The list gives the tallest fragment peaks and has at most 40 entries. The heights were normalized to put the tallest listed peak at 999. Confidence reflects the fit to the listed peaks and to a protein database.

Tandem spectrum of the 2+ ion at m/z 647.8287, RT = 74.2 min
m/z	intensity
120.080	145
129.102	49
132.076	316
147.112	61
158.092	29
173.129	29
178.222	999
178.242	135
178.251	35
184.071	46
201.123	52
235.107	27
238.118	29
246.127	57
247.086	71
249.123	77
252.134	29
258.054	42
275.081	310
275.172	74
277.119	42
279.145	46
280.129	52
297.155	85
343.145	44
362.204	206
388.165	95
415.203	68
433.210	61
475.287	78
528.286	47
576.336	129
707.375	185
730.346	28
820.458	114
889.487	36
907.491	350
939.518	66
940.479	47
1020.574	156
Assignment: NC[+57.0215]ISLMTISGAK
Match probability: 99%
Modified residues: carbamidomethylation on C2 | Calculated mass: 1293.6421 Da | Cleavages seen: 9 of 11 | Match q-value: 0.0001 | Measured neutral mass: 1293.643 Da
Assignments: 907.491 is y9; 275.081 is b2; 362.204 is y4; 707.375 is y7; 1020.574 is y10; 576.336 is y6; 820.458 is y8; 388.165 is b3; 475.287 is y5; 275.172 is y3; 247.086 is a2; 147.112 is y1; 433.210 is SLMT internal; 201.123 is y2-NH3; 129.102 is y1-H2O; 258.054 is b2-NH3; 889.487 is y9-H2O

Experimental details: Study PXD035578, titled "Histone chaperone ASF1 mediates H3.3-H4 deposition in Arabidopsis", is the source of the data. Species sampled: Arabidopsis thaliana. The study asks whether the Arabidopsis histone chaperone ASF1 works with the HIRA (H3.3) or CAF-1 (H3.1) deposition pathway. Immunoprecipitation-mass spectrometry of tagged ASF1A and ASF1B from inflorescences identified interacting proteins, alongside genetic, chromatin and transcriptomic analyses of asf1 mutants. Sample conditions: strain: Col-0; method: IP-MS, 140 min gradient, Orbitrap. For digestion, trypsin was used. Peptide fragmentation: HCD.